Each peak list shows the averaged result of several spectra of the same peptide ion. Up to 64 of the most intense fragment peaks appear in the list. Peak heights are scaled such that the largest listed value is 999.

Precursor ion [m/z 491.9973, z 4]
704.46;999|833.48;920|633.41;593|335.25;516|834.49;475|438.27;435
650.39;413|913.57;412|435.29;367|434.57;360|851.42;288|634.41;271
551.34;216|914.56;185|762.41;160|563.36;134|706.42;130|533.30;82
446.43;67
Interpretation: KGEHEDTALAGGDHVITSK
Match confidence: 0.60
Fragment annotation:
704.46;999 (unassigned)|833.48;920 (unassigned)|633.41;593 (unassigned)|335.25;516 (y3)|834.49;475 (unassigned)|438.27;435 (unassigned)
650.39;413 (unassigned)|913.57;412 (y9)|435.29;367 (unassigned)|434.57;360 (b8++)|851.42;288 (b8-NH3)|634.41;271 (unassigned)
551.34;216 (y16+++)|914.56;185 (y9 isotope)|762.41;160 (unassigned)|563.36;134 (b5-H2O)|706.42;130 (unassigned)|533.30;82 (unassigned)
446.43;67 (unassigned)

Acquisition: The sample was obtained from Zea mays. The fragmentation method was HCD. MS2 resolution: low (0.5 m/z tolerance).